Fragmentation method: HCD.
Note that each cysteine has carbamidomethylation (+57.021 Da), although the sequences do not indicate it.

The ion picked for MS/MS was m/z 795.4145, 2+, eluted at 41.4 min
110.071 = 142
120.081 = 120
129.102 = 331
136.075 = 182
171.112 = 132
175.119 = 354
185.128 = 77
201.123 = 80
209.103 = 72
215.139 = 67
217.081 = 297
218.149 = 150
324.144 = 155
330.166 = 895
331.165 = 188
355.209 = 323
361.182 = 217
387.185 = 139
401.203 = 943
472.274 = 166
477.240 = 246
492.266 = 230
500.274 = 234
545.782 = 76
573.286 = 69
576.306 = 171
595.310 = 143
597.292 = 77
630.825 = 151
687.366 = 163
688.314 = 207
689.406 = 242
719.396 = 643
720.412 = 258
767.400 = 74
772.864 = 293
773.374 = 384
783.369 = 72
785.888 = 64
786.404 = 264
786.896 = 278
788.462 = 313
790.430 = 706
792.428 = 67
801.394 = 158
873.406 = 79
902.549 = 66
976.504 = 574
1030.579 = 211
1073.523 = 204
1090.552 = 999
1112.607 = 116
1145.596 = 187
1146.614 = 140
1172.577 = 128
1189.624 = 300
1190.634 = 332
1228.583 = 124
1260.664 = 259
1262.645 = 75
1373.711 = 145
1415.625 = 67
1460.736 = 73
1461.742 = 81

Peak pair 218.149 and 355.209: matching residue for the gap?
The gap equals 137.060 and corresponds to histidine (H), which has a residue mass of 137.059.

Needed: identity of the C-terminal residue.
K (lysine).

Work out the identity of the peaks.
110.071 imm. H; 129.102 y1-H2O; 171.112 int AV; 185.128 int IA; 201.123 y2-NH3; 209.103 int HA; 217.081 b2; 218.149 y2; 330.166 b3; 355.209 y3; 401.203 b4; 472.274 a5; 492.266 y4; 500.274 b5; 545.782 y10++; 595.310 y11++; 597.292 b6-NH3; 630.825 y12++; 687.366 y13++; 719.396 y7; 783.369 b7-NH3; 786.404 p-H2O++; 786.896 p-NH3++; 790.430 y8; 976.504 y9; 1073.523 y10-NH3; 1090.552 y10; 1172.577 y11-NH3; 1189.624 y11; 1190.634 y11 M+1; 1260.664 y12

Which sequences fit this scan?
TDIAVNWAGGLHHAK
Certainty: confident

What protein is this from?
Histone deacetylase 1 (HDAC1, Q13547), residues 129 to 143.